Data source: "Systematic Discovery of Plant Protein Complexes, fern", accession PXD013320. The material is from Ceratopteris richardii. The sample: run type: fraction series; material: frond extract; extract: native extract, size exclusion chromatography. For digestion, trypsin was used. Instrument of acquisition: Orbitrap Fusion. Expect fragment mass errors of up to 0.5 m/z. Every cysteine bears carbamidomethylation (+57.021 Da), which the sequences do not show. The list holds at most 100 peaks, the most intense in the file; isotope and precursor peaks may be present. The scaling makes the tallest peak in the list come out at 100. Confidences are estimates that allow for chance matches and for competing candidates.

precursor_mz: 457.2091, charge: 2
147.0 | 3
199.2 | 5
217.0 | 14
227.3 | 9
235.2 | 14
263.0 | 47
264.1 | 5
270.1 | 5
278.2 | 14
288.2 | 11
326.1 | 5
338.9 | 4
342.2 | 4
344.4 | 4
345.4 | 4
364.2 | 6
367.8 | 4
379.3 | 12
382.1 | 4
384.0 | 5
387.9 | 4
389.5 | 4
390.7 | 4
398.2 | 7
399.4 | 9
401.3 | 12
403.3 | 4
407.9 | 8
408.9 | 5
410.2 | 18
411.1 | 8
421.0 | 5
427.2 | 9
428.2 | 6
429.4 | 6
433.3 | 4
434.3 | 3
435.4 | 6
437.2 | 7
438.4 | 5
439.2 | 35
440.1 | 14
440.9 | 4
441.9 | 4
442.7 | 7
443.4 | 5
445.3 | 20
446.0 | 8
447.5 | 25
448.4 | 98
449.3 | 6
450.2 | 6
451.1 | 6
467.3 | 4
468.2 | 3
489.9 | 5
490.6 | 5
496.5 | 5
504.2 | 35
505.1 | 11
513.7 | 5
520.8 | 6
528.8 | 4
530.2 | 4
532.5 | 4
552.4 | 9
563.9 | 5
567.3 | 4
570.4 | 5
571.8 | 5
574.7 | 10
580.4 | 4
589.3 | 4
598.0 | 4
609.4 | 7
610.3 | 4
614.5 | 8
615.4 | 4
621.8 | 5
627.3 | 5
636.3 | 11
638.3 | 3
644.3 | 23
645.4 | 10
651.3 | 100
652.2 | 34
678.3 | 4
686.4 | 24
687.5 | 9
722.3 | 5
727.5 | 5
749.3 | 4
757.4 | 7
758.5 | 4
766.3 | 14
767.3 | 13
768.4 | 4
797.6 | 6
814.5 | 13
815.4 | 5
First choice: FDFPEMK
Chance of being right: 90%
Elemental formula: C43H60N8O12S
Calculated monoisotopic mass: 912.4051 Da
Share of listed intensity explained: 39%
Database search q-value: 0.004
Source protein: Lactoylglutathione lyase (KP509_01G022700, A0A8T2VIW8)
Residues: 111-117
Fragment ions: y1 = 147.0 | a2 = 235.2 | b2 = 263.0 | y2 = 278.2 | a3 = 382.1 | b3 = 410.2 | parent-H2O++ = 448.4 | y4 = 504.2 | y4 isotope = 505.1 | b5 = 636.3 | y5 = 651.3 | y5 isotope = 652.2 | y6 = 766.3